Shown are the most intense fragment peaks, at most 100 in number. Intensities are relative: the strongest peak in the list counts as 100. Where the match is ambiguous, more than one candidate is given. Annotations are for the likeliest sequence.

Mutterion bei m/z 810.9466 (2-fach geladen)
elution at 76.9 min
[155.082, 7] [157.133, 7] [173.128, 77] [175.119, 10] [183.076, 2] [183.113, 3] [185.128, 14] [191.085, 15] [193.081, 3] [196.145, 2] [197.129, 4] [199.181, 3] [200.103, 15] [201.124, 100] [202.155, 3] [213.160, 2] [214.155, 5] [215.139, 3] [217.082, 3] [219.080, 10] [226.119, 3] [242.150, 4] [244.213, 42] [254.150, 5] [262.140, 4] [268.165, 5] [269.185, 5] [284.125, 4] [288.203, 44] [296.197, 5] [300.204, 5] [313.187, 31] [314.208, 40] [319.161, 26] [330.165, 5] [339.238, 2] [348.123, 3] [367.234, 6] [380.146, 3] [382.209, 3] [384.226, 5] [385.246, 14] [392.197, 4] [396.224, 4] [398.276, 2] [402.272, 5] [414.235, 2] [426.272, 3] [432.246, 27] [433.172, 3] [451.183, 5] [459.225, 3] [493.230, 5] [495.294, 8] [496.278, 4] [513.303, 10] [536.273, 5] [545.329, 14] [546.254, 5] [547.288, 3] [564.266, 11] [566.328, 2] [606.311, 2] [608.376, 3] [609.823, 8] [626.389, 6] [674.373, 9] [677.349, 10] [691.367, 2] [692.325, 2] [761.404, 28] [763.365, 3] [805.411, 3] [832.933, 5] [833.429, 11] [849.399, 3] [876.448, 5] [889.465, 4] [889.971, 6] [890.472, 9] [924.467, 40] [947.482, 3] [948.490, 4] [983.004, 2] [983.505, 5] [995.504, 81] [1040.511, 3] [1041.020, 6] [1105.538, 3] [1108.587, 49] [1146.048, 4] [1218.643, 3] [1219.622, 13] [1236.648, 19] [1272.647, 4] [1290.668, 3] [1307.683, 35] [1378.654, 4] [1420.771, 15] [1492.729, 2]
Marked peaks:
- 201.124: b2
- 995.504: y9
- 173.128: a2
- 1108.587: y10
- 924.467: y8
- 314.208: b3
- 1307.683: y12
- 313.187: int(IAQ)
- 761.404: y7
- 432.246: y4
- 319.161: y3
- 1236.648: y11
- 200.103: int(AQ)
- 1420.771: y13
- 545.329: y5
- 185.128: int(IA)
- 385.246: b4
- 1219.622: y11-NH3
- 513.303: b5
- 674.373: y6
- 609.823: y11-H2O++
- 495.294: b5-H2O
- 157.133: int(IA-CO)
- 367.234: b4-H2O
- 626.389: b6
- 451.183: int(AYSE)
- 296.197: b3-H2O
- 384.226: int(AQIA)
- 330.165: int(SEI)
- 493.230: int(YSEI)
- 214.155: int(QI-CO)
- 242.150: int(QI)
- 496.278: b5-NH3
- 262.140: y2
- 1218.643: y11-H2O
- 1290.668: y12-NH3
- 183.113: b2-H2O
- 608.376: b6-H2O
- 380.146: int(YSE)
- 217.082: int(SE)
- 426.272: int(IAQI)
- 213.160: int(VI)
- 414.235: y4-H2O
Peptide: TVIAQIAYSEIIGDK - very strong, 99%
Mods: none | Molecular formula: C73H121N17O24 | Calculated mass: 1619.8770 Da | Precursor mass error: +1.0 ppm | Cleavages seen: 12 of 14 | Protein: 60S ribosomal protein L5, putative (EHI_006860, C4LU56) | Neutral mass: 1619.879 Da

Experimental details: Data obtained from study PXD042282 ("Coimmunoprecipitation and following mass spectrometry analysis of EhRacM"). Sample organism: Entamoeba histolytica HM-1:IMSS. Conditions of this sample: strain: HM-1:IMSS; material: trophozoites; genotype: HA-EhRacM overexpression; treatment: DSP crosslinking; medium: BIS medium; extract: anti-HA co-immunoprecipitation eluate. The proteins underwent trypsin digestion. Note that the instrument was Orbitrap Fusion Lumos.